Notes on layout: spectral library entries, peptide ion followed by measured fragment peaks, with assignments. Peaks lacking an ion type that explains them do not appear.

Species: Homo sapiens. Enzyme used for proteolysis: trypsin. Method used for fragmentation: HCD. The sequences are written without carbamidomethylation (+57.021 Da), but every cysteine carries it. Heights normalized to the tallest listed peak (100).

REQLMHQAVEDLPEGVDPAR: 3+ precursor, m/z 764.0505
Mz 110.071; I 13; id H immonium
Mz 175.119; I 17; id y1
Mz 227.103; I 5; id internal-PE
Mz 266.127; I 3; id internal-HQ
Mz 343.209; I 83; id y3
Mz 398.199; I 12; id b6^2+
Mz 420.715; I 19; id y8^2+
Mz 462.230; I 65; id b7^2+
Mz 497.749; I 68; id b8^2+
Mz 527.293; I 4; id b4
Mz 547.285; I 34; id b9^2+
Mz 611.804; I 18; id b10^2+
Mz 612.301; I 18; id b10^2+ iso1
Mz 614.325; I 20; id y6
Mz 658.336; I 30; id b5
Mz 660.809; I 9; id b11-NH3^2+
Mz 669.318; I 100; id b11^2+
Mz 725.862; I 29; id b12^2+
Mz 743.372; I 5; id y7
Mz 758.370; I 4; id parent-NH3^3+
Mz 795.395; I 29; id b6
Mz 840.424; I 100; id y8
Mz 953.499; I 18; id y9
Mz 1068.524; I 16; id y10
Mz 1197.576; I 17; id y11
Mz 1296.646; I 5; id y12
Mz 1367.674; I 5; id y13
Mz 1450.728; I 4; id b12
Match probability: 0.99

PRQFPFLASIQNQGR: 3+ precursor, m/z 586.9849
Mz 173.128; I 27; id internal-SI-CO
Mz 175.119; I 37; id y1
Mz 185.128; I 7; id internal-LA
Mz 201.122; I 8; id internal-SI
Mz 232.141; I 7; id y2
Mz 233.164; I 34; id internal-FL-CO
Mz 242.149; I 7; id internal-IQ
Mz 243.109; I 6; id internal-QN
Mz 261.160; I 42; id internal-FL
Mz 313.672; I 47; id b5^2+
Mz 343.168; I 6; id y3-NH3
Mz 354.228; I 6; id a3
Mz 387.206; I 23; id b6^2+
Mz 443.747; I 8; id b7^2+
Mz 457.211; I 9; id y4-NH3
Mz 474.241; I 42; id y4
Mz 479.271; I 6; id b8^2+
Mz 501.290; I 10; id a4
Mz 529.286; I 44; id b4
Mz 585.273; I 24; id y5-NH3
Mz 602.300; I 79; id y5
Mz 643.354; I 6; id b11^2+
Mz 715.384; I 42; id y6
Mz 773.408; I 100; id b6
Mz 802.413; I 77; id y7
Mz 855.442; I 7; id y8-H2O
Mz 858.499; I 25; id a7
Mz 873.448; I 98; id y8
Mz 886.486; I 22; id b7
Mz 986.528; I 13; id y9
Mz 1026.545; I 34; id b9-H2O
Mz 1044.554; I 11; id b9
Match probability: 0.99

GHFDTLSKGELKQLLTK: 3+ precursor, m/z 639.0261
Mz 147.113; I 15; id y1
Mz 167.092; I 28; id a2
Mz 187.143; I 2; id internal-TL-CO
Mz 195.087; I 100; id b2
Mz 215.138; I 2; id internal-TL
Mz 216.134; I 11; id internal-SK
Mz 230.149; I 9; id y2-H2O
Mz 242.149; I 3; id internal-QL
Mz 248.160; I 24; id y2
Mz 263.101; I 3; id internal-FD
Mz 324.145; I 7; id b3-H2O
Mz 342.154; I 17; id b3
Mz 346.140; I 3; id internal-FDT-H2O
Mz 361.244; I 7; id y3
Mz 364.150; I 9; id internal-FDT
Mz 457.185; I 10; id b4
Mz 474.327; I 7; id y4
Mz 483.327; I 3; id internal-LKQL
Mz 515.316; I 6; id y9^2+
Mz 558.231; I 7; id b5
Mz 585.364; I 3; id y5-NH3
Mz 602.383; I 6; id y5
Mz 620.016; I 7; id y16^3+
Mz 622.880; I 7; id y11^2+
Mz 653.301; I 6; id b6-H2O
Mz 657.341; I 2; id b12^2+
Mz 671.313; I 9; id b6
Mz 729.946; I 9; id y13^2+
Mz 730.474; I 11; id y6
Mz 740.336; I 3; id b7-H2O
Mz 758.355; I 6; id b7
Mz 787.457; I 13; id y14^2+
Mz 843.567; I 10; id y7
Mz 851.988; I 6; id y15-H2O^2+
Mz 860.994; I 41; id y15^2+
Mz 1029.627; I 27; id y9
Mz 1157.724; I 3; id y10
Mz 1244.754; I 6; id y11
Match probability: 0.99